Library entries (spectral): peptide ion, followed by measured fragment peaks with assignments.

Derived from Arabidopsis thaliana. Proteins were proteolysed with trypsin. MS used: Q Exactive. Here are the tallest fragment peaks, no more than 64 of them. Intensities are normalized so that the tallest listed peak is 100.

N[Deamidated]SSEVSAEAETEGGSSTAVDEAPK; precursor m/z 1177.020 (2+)
401.118,9.1
419.148,7.5 (b4)
444.252,6.7 (y4)
490.219,2.6 (a5)
500.201,3.5 (b5-H2O)
518.210,5.0 (b5)
541.178,2.9
559.283,14.0 (y5)
605.241,2.3 (b6)
676.287,2.1 (b7)
729.379,3.5 (y7)
787.308,4.0 (b8-H2O)
805.325,4.1 (b8)
830.420,6.6 (y8)
858.355,4.0 (b9-H2O)
876.366,3.4 (b9)
917.469,5.4 (y9)
987.397,3.6 (b10-H2O)
1004.491,4.8 (y10)
1061.515,12.0 (y11)
1118.536,55.9 (y12)
1247.577,24.0 (y13)
1348.634,53.5 (y14)
1477.669,52.0 (y15)
1548.717,56.3 (y16)
1677.741,56.0 (y17)
1748.796,29.4 (y18)
1835.815,100.0 (y19)
Match probability: 0.99

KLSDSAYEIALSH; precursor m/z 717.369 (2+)
427.232,25.6 (y4)
602.312,5.3 (b6)
610.293,14.3
651.325,100.0
669.349,6.4 (y6)
700.356,6.5
708.349,22.3
748.341,5.1 (b7-NH3)
766.353,13.7
819.359,9.0
828.362,5.5
832.417,11.1 (y7)
837.362,7.6
867.409,5.6
872.415,5.3
894.426,21.1 (b8)
903.458,10.2 (y8)
932.432,9.6
950.447,7.4
958.481,8.2
975.456,7.4
990.485,13.7 (y9)
1007.501,25.0 (b9)
1053.395,34.7
1078.541,35.1 (b10)
1092.533,19.4
1152.463,14.8
1192.552,67.9 (y11)
1221.578,21.7
1260.633,17.2 (b12-H2O)
1278.657,20.4 (b12)
1305.622,20.7 (y12)
Match probability: 0.99

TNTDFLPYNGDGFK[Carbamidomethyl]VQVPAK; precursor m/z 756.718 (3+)
298.138,4.9
315.199,29.4 (y3)
404.204,13.4
432.171,4.3 (b4)
438.732,5.7
453.744,8.6
480.263,22.7
542.325,5.1 (y5)
547.215,4.5 (internal PYNGD)
561.210,5.2
579.312,6.6
603.031,2.8
619.328,2.8
641.403,5.4 (y6)
650.369,7.9
658.854,7.4 (y12^2+)
678.794,2.7
691.423,4.3
740.408,7.0
766.397,4.4
780.898,5.7
788.910,100.0 (y14^2+)
807.410,6.2
811.941,3.2
820.467,3.5
826.525,4.9 (y7)
840.479,4.1
845.455,17.8 (y15^2+)
876.468,24.6
892.468,4.6
907.485,3.4
933.485,47.0
949.493,5.1
1002.500,5.1
1030.613,12.1 (y9)
1035.480,4.3
1093.517,6.8
1107.537,12.6
1119.575,7.5
1163.557,15.1
1202.659,6.5 (y11)
1221.583,7.0
1262.628,29.3
1316.693,12.0 (y12)
1576.817,33.8 (y14)
Match probability: 0.90